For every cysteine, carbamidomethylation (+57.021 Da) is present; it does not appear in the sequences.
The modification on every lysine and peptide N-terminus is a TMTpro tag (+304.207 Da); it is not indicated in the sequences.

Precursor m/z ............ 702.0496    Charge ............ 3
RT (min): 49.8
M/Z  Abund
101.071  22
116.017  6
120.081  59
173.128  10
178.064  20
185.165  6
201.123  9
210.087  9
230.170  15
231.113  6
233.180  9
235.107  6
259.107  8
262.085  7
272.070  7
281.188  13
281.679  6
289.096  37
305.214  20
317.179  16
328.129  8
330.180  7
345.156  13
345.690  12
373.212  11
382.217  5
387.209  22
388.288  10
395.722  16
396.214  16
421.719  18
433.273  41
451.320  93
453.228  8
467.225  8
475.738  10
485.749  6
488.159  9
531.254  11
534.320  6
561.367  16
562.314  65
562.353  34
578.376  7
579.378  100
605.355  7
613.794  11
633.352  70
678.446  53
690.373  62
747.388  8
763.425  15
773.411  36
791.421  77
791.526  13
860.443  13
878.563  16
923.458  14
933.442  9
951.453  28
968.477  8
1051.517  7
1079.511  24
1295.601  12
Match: QEAGTCQFSLVQK, confident, 99%
Monoisotopic mass: 2103.1280 Da
Error: -0.5 ppm
Cleavages seen: 12 of 12
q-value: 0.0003
Protein's organism: Homo sapiens
Measured neutral mass: 2103.127 Da
Identified fragments: y1 451.32 | y2 579.38 | y3 678.45 | y4 791.53 | y5 878.56 | b1 433.27 | b2 562.31 | b3 633.35 | b4 690.37 | b5 791.42 | b6 951.45 | b7 1079.51 | y2-H2O 561.37 | y2-NH3 562.35 | y2-NH3(2+) 281.68 | b5-H2O 773.41 | b6-H2O 933.44 | b9-H2O 1295.60 | a2 534.32 | a3 605.36 | a5 763.43 | a6 923.46 | a7 1051.52 | internal SL-CO 173.13 | internal SL 201.12 | internal FS 235.11 | internal TC 262.09 | internal CQ 289.10 | immonium Q 101.07 | immonium F 120.08 | tag ion 305.21

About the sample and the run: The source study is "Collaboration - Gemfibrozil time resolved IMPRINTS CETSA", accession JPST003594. The sample was obtained from Homo sapiens. Experimental condition: strain: PC3; fraction: 12. Protein cleavage by trypsin. Instrument and fragmentation method: Q Exactive, HCD.